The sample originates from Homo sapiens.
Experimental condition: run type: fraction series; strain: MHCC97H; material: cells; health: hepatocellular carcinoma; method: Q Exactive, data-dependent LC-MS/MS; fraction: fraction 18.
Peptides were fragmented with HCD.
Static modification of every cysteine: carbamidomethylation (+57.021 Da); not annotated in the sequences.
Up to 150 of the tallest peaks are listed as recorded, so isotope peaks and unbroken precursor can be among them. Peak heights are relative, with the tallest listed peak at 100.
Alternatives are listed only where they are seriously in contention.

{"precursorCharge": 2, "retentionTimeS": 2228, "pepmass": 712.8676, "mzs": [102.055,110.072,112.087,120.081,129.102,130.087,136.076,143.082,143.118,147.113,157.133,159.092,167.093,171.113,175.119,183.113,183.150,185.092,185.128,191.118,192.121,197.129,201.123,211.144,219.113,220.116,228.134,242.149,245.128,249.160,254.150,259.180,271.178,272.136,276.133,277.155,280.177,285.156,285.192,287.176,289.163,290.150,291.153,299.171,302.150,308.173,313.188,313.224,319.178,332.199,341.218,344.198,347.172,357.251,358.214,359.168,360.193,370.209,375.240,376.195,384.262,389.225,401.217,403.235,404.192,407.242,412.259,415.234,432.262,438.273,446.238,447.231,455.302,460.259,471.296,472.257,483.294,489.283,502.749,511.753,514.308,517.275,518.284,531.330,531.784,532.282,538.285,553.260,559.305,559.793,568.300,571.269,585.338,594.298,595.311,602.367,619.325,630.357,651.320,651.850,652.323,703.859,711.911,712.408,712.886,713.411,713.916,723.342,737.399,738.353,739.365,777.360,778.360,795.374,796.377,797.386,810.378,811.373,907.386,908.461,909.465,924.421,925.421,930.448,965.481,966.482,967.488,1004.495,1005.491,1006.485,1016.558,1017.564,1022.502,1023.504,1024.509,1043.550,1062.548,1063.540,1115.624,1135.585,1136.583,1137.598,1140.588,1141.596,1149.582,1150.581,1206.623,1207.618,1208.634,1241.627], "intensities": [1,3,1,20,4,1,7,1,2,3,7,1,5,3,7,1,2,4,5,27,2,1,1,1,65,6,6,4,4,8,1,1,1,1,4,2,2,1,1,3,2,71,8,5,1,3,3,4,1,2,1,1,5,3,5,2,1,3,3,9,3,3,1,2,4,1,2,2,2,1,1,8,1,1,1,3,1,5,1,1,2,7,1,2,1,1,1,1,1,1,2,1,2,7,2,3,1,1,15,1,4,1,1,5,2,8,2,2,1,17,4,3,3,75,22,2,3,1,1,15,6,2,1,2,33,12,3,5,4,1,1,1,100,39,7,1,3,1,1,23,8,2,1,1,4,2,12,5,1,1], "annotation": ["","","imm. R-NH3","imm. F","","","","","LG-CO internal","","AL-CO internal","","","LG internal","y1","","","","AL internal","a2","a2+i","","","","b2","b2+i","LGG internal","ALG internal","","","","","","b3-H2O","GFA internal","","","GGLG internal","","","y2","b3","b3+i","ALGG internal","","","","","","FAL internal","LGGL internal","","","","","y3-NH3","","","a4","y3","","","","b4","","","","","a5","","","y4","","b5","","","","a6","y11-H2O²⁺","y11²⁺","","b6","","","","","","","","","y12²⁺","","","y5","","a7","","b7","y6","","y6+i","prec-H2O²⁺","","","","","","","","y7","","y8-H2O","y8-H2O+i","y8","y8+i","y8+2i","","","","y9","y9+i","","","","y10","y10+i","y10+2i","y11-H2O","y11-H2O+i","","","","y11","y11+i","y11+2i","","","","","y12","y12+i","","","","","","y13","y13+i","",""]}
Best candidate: AFALGGLGSGFASNR
How sure: firm
Calculated monoisotopic mass: 1423.7208 Da | Error: -0.1 ppm | Explained intensity: 80% | Source protein: Multifunctional protein CAD (CAD, P27708) | Residues: 557-571 | Protein's organism: Homo sapiens | Measured neutral mass: 1423.721 Da